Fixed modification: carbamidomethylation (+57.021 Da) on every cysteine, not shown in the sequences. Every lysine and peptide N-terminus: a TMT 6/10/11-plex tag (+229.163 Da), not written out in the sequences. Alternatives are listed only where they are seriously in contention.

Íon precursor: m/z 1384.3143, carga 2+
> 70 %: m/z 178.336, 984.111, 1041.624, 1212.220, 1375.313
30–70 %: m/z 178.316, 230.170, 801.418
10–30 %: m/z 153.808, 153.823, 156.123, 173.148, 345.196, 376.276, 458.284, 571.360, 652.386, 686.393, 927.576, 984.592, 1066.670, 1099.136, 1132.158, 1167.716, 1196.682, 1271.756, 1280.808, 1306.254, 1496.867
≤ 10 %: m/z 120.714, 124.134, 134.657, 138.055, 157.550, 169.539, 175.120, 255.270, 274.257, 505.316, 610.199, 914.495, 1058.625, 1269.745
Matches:
#1 DLLDDLKSELTGKFEK | confident
Modified residues: only the fixed ones; Share of listed intensity explained: 71%; Bond coverage: 13 of 15; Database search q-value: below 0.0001; Protein: Annexin A5 (ANXA5, P08758); Species: Homo sapiens
Peak labels:
  376.276 y1
  505.316 y2
  652.386 y3
  1066.670 y5
  1167.716 y6
  1280.808 y7
  1496.867 y9
  927.576 y10(2+)
  984.111 y11(2+)
  1041.624 y12(2+)
  1099.136 y13(2+)
  1212.220 y15(2+)
  345.196 b1
  458.284 b2
  571.360 b3
  686.393 b4
  801.418 b5
  914.495 b6
  1271.756 b7
  1058.625 b13(2+)
  1132.158 b14(2+)
  1196.682 b15(2+)
  1375.313 precursor-H2O(2+)
  230.170 whole tag

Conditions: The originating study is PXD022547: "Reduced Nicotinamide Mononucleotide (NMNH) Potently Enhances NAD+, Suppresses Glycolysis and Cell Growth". Source species: Homo sapiens. Sample details: material: cultured cells. The sample was digested using trypsin. Note that the data were acquired on Orbitrap Fusion Lumos with HCD fragmentation.